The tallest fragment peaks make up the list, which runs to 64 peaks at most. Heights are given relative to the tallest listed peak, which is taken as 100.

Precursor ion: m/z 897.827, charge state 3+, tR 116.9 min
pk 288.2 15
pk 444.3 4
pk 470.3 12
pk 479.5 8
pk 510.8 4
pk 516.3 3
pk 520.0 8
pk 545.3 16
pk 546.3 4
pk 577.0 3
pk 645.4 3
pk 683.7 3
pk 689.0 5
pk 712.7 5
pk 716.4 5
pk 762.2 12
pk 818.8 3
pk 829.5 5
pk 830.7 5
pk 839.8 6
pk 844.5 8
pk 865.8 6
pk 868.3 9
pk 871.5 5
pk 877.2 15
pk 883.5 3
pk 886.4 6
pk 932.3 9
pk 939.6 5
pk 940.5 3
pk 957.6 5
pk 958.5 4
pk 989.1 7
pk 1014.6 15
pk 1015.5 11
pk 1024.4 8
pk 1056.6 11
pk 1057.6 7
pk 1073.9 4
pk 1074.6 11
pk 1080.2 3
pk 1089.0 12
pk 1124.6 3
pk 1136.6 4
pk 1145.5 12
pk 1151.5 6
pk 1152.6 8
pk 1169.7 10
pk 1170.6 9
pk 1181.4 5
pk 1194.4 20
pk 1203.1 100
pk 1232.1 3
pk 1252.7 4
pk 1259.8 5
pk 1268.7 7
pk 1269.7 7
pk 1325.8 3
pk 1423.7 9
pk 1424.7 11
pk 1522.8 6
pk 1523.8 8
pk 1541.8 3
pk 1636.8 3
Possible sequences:
  [+229.1629]-TLTPGGNSVIVGNTHGQLAEIDLR (0.98)
Modified residues: a TMT 6/10/11-plex tag on the N-terminus; Elemental formula: C113[13C]4H196N33[15N]O38; Calculated mass: 2690.4554 Da; Explained intensity: 65%; Cleavages seen: 15 of 23; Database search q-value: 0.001; Taxon: Homo sapiens; Neutral mass: 2690.459 Da; Order not fixed by the main ion series: T1-L2, P4-V9, G16-Q17, L23-R24
Fragment matches: 1203.1 (b22^2) | 545.3 (b3) | 288.2 (y2) | 1014.6 (y9) | 1145.5 (b21^2) | 1089.0 (b20^2) | 762.2 (y14^2 or b14-H2O^2) | 1015.5 (y9 13C) | 1074.6 (y21^2) | 1056.6 (b9) | 1169.7 (b10) | 1423.7 (y13) | 868.3 (y16^2 or b16^2) | 932.3 (b17^2) | 1170.6 (b10 13C) | 1152.6 (b10-NH3) | 479.5 (y8^2 or b8^2) | 1024.4 (b19^2) | 1523.8 (b14-NH3) | 1057.6 (b9 13C) | 1268.7 (b11) | 1151.5 (y10) | 1522.8 (y14) | 829.5 (y7) | 716.4 (y6) | 1252.7 (y11) | 444.3 (b2) | 546.3 (b3 13C) | 645.4 (y5) | 516.3 (y4) | 1325.8 (b12) | 1124.6 (y22^2)

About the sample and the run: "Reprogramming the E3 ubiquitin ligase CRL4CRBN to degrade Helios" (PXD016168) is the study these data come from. Sample species: Homo sapiens. Recorded for this sample: run type: fraction series; strain: Jurkat; material: cells; health: T-cell acute lymphoblastic leukemia cell line; time: 4 hours; tmt channels: vehicle (DMSO) x3, ALV1 1 µM, ALV2 1 µM; fraction: 3. The proteins had been digested by trypsin. Instrument: Orbitrap Fusion Lumos; fragmentation: CID. Fragments were measured at unit resolution, so match them within 0.5 m/z.